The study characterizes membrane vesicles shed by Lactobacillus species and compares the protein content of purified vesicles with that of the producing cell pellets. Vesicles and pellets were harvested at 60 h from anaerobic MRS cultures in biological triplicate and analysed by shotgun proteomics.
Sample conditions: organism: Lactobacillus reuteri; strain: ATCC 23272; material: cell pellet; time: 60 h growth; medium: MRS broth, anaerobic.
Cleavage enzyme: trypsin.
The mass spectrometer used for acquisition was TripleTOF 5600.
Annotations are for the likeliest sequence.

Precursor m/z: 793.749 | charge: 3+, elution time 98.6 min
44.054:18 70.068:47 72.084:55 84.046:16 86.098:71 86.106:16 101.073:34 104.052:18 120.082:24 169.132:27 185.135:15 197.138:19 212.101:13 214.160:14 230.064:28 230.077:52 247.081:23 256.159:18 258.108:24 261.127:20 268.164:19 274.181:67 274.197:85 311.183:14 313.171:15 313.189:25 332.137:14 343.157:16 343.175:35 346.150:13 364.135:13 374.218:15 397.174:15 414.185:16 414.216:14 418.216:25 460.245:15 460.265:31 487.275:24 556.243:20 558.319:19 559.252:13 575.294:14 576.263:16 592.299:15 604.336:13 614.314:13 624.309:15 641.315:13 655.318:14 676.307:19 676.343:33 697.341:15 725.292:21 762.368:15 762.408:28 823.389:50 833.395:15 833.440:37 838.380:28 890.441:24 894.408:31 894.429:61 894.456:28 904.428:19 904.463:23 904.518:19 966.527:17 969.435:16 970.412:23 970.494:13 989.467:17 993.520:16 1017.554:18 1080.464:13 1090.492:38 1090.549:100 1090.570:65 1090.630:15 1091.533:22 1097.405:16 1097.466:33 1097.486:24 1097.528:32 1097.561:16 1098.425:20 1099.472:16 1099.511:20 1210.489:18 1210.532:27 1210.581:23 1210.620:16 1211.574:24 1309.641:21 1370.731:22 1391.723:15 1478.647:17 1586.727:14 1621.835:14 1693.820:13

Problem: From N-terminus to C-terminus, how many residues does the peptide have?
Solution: The peptide has 23 residues.

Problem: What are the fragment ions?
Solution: 418.216 is y4, 604.336 is y6 +SV, 762.408 is y8 +AS, 833.440 is y9 +A, 904.463 is y10 +A, 1017.554 is y11 +L, 230.077 is b2 +DN, 343.157 is b3 +I, 414.185 is b4 +A, 890.441 is b8, 989.467 is b9 +V, 397.174 is b4-NH3, 72.084 is imm. V, 84.046 is imm. E-H2O, 86.098 is imm. L/I, 120.082 is imm. F

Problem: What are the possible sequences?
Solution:
1. DNIASFELVPYILAAASSVAEAK | 99%
Another precursor seems to contribute: DMVQNHIMQIVAQLAMEQPVAFTDADVR [z=4] - 274.181 is y2, 460.245 is y4, 725.292 is b6, 823.389 is y7, 838.380 is b7, 894.429 is y8, 969.435 is b8, 1090.549 is y10, 1097.486 is b9, 1210.581 is b10, 1309.641 is b11